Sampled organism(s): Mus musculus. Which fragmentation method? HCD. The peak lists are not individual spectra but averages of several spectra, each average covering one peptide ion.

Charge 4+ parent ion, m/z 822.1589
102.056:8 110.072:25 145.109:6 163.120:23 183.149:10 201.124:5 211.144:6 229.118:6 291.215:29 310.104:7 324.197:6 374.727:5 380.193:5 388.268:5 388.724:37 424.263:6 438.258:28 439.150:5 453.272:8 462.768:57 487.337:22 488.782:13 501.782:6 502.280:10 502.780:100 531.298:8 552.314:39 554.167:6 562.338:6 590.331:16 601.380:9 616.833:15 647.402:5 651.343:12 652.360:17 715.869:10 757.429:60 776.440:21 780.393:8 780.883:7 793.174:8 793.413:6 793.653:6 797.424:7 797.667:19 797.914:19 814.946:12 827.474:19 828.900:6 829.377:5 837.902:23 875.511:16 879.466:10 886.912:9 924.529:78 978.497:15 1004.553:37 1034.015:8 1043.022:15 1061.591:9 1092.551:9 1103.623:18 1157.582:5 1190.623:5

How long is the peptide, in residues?
The peptide has 24 residues.

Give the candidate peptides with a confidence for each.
{"[+144.1021]-K[+144.1021]TEEVEVES[+79.9663]EEDPILEHPPENPVK[+144.1021]": "99%"}

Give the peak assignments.
Imm-E = 102.056, Imm-H = 110.072, whole tag = 145.109, int PI-CO = 183.149, int EV-CO = 201.124, int PI = 211.144, int EV = 229.118, y1 = 291.215, int LEH = 380.193, b4++ = 388.724, b5++ = 438.258, int PILE = 453.272, y7++ = 462.768, y3 = 487.337, b6++ = 502.780, y8++ = 531.298, b7++ = 552.314, int PILEH = 590.331, y4 = 601.380, b8++ = 616.833, b3 = 647.402, b9-H3PO4++ = 651.343, y10++ = 652.360, b10-H3PO4++ = 715.869, y12++ = 757.429, b4 = 776.440, b11-H3PO4++ = 780.393, b11-H3PO4++ 13C = 780.883, precursor-H3PO4++++ = 797.667, precursor-H3PO4++++ 13C = 797.914, y13++ = 814.946, y6 = 827.474, b11++ = 829.377, b12-H3PO4++ = 837.902, b5 = 875.511, y14++ = 879.466, y7 = 924.529, y16-H3PO4++ = 978.497, b6 = 1004.553, y17-H3PO4++ = 1043.022, y8 = 1061.591, y18-H3PO4++ = 1092.551, b7 = 1103.623, y9 = 1190.623

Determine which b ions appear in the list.
b3, b4, b5, b6, b7, b8 and b11.

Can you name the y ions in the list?
y1, y3, y4, y6, y7, y8, y9, y10, y12, y13 and y14.

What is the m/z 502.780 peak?
The peak at m/z 502.780 comes from b6++, that is, the first 6 residues (KTEEVE), charge 2+.

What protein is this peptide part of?
Protein IMPACT (Impact, O55091), residues 129 to 152.